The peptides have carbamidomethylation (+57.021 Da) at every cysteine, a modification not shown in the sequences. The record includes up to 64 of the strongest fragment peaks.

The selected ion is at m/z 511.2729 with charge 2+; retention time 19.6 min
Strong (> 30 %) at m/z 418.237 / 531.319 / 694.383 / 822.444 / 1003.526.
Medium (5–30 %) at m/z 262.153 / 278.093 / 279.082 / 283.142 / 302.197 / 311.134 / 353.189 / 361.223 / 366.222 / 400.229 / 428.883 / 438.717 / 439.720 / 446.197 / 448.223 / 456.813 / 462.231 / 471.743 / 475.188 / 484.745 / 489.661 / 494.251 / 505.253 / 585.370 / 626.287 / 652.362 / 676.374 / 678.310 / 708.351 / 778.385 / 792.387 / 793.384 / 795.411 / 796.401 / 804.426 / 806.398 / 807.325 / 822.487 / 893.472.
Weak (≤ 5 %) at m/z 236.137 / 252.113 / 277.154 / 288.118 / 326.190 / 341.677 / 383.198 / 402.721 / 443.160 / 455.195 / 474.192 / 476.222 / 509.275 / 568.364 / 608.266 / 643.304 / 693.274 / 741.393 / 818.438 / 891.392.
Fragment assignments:
ion	m/z
y2 +SR	262.153
y3 +V	361.223
y4 +G	418.237
y5 +L	531.319
y6 +Y	694.383
y7 +Q	822.444
y8 +A	893.472
y4-H2O	400.229
y6-H2O	676.374
y7-H2O	804.426
y7-H2O 2+	402.721
b3-NH3	311.134
b4-NH3	474.192
b6-H2O	643.304
int(YL)	277.154
int(QYLG)	462.231
Call: QAQYLGVSR, secure
Formula: C44H72N14O14
Explained intensity: 52%
Bonds covered: 7 of 8
From protein: Adenosylhomocysteinase (AHCY, Q3MHL4)
Taxon: Bos taurus
Order not fixed by the main ion series: S8-R9

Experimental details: In terms of species, the sample is from Bos taurus. Sample details: strain: Holstein (donor dams); material: pooled embryos; setting: developed in vivo; time: blastocyst. Cleaved with trypsin. The peptides were measured on timsTOF Pro.